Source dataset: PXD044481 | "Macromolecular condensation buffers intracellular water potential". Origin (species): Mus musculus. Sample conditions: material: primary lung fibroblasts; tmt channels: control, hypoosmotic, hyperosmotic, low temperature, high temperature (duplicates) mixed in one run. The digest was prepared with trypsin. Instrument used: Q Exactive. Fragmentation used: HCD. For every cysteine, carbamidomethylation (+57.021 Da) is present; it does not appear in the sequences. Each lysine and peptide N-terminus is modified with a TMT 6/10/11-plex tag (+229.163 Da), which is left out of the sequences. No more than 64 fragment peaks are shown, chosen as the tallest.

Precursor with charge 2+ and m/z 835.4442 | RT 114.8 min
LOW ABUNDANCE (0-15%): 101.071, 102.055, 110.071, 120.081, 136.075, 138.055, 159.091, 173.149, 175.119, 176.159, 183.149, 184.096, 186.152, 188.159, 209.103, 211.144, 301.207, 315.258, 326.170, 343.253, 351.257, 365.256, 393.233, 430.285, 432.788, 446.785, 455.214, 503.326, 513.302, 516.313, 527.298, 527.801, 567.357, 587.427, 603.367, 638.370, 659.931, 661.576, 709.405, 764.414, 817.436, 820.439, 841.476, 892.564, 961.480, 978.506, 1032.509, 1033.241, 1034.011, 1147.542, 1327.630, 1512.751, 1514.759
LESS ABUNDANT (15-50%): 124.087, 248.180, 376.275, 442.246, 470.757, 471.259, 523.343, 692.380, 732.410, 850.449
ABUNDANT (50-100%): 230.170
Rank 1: LSFDQPN(deam)DFK (0.98)
Molecular formula: C71[13C]8H118N14[15N]2O23; Explained intensity: 41%; Cleavages seen: 7 of 9; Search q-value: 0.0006; Protein match: Basement membrane-specific heparan sulfate proteoglycan core protein (Hspg2, Q05793); Precursor neutral mass: 1668.874 Da; Stretches of unproven order: F3-D4, P6-N7
Annotation:
- 101.071: Q immonium
- 120.081: F immonium
- 230.170: tag ion
- 315.258: a1
- 343.253: b1
- 376.275: y1
- 430.285: b2
- 523.343: y2
- 638.370: y3
- 692.380: b4
- 820.439: b5
- 850.449: y5
- 961.480: y6-17
- 978.506: y6
- 1032.509: b7
- 1147.542: b8
- 1327.630: y9